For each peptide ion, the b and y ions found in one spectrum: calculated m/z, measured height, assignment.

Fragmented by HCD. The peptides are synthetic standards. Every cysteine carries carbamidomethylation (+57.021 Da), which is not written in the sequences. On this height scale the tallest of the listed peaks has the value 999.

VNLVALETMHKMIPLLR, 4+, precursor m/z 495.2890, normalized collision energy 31
* 175.119(101) (y1)
* 214.119(596) (b2)
* 249.674(262) (y4++)
* 288.203(91) (y2)
* 327.203(242) (b3)
* 401.287(111) (y3)
* 426.271(20) (b4)
* 494.616(30) (y12+++)
* 497.308(40) (b5)
* 498.340(848) (y4)
* 504.313(172) (y8++)
* 518.295(50) (y13+++)
* 551.318(40) (y14+++)
* 564.318(10) (b15+++)
* 569.833(61) (y9++)
* 611.424(91) (y5)
* 620.357(282) (y10++)
* 684.878(454) (y11++)
* 741.420(454) (y12++)
* 742.464(282) (y6)
* 776.939(999) (y13++)
* 826.473(383) (y14++)
* 870.559(151) (y7)
* 1007.618(71) (y8)
* 1138.659(20) (y9)

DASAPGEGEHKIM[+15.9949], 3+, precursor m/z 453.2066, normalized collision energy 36
* 166.053(100) (y1)
* 187.071(220) (b2)
* 272.649(10) (y4++)
* 274.103(60) (b3)
* 279.137(60) (y2)
* 365.681(30) (y6++)
* 407.232(60) (y3)
* 430.203(30) (y7++)
* 442.193(10) (b5)
* 458.713(120) (y8++)
* 507.240(999) (y9++)
* 542.758(70) (y10++)
* 544.291(70) (y4)
* 586.274(30) (y11++)
* 730.355(60) (y6)
* 859.398(20) (y7)
* 916.419(60) (y8)
* 1013.472(30) (y9)

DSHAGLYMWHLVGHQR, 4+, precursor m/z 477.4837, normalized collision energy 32
* 175.119(180) (y1)
* 203.066(20) (b2)
* 220.622(140) (y3++)
* 249.133(80) (y4++)
* 282.828(150) (y7+++)
* 291.138(20) (b6++)
* 298.667(70) (y5++)
* 303.178(280) (y2)
* 340.125(230) (b3)
* 344.854(70) (y8+++)
* 355.209(120) (y6++)
* 388.535(30) (y9+++)
* 411.162(150) (b4)
* 423.738(999) (y7++)
* 440.236(130) (y3)
* 442.889(60) (y10+++)
* 468.184(549) (b5)
* 497.258(689) (y4)
* 499.591(10) (y12+++)
* 516.778(509) (y8++)
* 568.956(20) (y14+++)
* 581.268(589) (b6)
* 582.298(500) (y9++)
* 596.326(869) (y5)
* 599.759(70) (b10++)
* 656.301(20) (b11++)
* 663.830(330) (y10++)
* 709.410(739) (y6)
* 720.372(30) (y11++)
* 734.346(20) (b13++)
* 744.331(330) (b7)
* 748.883(70) (y12++)
* 784.401(20) (y13++)
* 846.469(230) (y7)
* 875.372(100) (b8)
* 1032.549(40) (y8)
* 1061.451(30) (b9)

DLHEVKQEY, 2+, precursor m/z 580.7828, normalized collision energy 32
* 182.081(999) (y1)
* 229.118(90) (b2)
* 311.124(80) (y2)
* 366.177(589) (b3)
* 425.725(90) (b7++)
* 466.727(829) (y7++)
* 490.246(310) (b8++)
* 495.220(500) (b4)
* 523.269(100) (y8++)
* 567.277(160) (y4)
* 594.288(300) (b5)
* 666.346(190) (y5)
* 795.388(200) (y6)
* 850.442(110) (b7)
* 932.447(120) (y7)
* 979.484(130) (b8)

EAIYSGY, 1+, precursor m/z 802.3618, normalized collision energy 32
* 182.081(260) (y1)
* 201.087(999) (b2)
* 239.103(310) (y2)
* 314.171(599) (b3)
* 326.135(210) (y3)
* 477.234(70) (b4)
* 489.198(140) (y4)

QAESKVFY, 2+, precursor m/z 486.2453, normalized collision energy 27
* 182.081(999) (y1)
* 200.103(110) (b2)
* 329.150(749) (y2)
* 386.697(370) (y6++)
* 395.708(130) (b7++)
* 428.218(40) (y3)
* 544.273(30) (b5)
* 556.313(130) (y4)
* 643.345(430) (y5)
* 772.388(340) (y6)
* 790.409(70) (b7)
* 843.425(90) (y7)